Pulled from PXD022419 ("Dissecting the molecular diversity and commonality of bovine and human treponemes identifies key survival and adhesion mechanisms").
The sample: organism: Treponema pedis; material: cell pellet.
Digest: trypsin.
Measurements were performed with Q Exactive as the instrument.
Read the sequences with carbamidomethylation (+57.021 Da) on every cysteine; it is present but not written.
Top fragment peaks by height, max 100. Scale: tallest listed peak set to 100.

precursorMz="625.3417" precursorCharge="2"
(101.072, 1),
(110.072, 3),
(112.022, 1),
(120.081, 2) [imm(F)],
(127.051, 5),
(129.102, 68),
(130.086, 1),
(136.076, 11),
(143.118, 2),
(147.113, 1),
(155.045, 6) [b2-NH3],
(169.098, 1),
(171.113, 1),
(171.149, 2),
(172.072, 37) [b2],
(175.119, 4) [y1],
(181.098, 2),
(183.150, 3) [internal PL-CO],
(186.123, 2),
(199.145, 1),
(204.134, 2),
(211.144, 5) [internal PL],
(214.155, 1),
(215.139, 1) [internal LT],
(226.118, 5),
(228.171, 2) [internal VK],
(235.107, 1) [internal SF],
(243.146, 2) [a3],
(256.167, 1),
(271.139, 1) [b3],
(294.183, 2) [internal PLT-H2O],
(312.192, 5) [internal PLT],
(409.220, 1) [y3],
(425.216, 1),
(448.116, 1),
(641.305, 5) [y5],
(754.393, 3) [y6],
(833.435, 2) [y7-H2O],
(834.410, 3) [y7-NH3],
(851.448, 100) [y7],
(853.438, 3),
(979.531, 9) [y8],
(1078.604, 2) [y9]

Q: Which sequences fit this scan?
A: GNVKPLTMSFR - 0.99

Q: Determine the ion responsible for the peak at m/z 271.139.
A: You are looking at b3 at m/z 271.139, which corresponds to the first 3 residues (GNV), charge 1+.